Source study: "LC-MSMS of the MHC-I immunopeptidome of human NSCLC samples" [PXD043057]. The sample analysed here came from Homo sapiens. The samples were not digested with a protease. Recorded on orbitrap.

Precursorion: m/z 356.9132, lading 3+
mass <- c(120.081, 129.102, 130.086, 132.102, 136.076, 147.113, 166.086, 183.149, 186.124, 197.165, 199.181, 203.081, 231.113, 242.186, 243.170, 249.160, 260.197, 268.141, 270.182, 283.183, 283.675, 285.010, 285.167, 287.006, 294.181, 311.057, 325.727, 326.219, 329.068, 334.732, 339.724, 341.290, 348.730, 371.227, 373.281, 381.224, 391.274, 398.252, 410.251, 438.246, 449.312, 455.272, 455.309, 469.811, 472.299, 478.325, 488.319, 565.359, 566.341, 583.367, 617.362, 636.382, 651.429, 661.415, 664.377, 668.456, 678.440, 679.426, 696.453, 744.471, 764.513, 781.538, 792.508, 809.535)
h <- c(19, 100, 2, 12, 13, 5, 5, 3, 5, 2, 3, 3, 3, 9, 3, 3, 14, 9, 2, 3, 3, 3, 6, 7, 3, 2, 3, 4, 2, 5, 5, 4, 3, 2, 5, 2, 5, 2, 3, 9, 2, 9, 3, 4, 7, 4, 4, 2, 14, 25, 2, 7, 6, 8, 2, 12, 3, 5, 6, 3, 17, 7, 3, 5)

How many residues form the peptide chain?
The peptide has 9 residues.

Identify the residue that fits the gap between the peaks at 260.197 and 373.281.
For a gap of 113.084, the match is leucine or isoleucine (L/I), with residue mass 113.084.

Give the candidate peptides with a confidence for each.
QRLGKILKI
Match probability: 90%
Could also be: QRLGKILKL (confidence 10%)

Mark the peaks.
y1 132.102
y2-H2O 242.186
y2-NH3 243.170
y2 260.197
b2-NH3 268.141
b5-H2O^2 283.183
b5-NH3^2 283.675
b2 285.167
b6-H2O^2 339.724
b6^2 348.730
y3 373.281
b3-NH3 381.224
b3 398.252
b4-NH3 438.246
b4 455.272
internal RLGK 455.309
b5-H2O 565.359
b5-NH3 566.341
b5 583.367
a6 668.456
b6-H2O 678.440
b6-NH3 679.426
b6 696.453
a7 781.538
b7-NH3 792.508
b7 809.535

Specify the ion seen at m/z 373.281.
m/z 373.281: y3, the last 3 residues (LKI), charge 1+.

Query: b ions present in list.
b2, b3, b4, b5, b6 and b7.

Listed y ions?
y1, y2 and y3.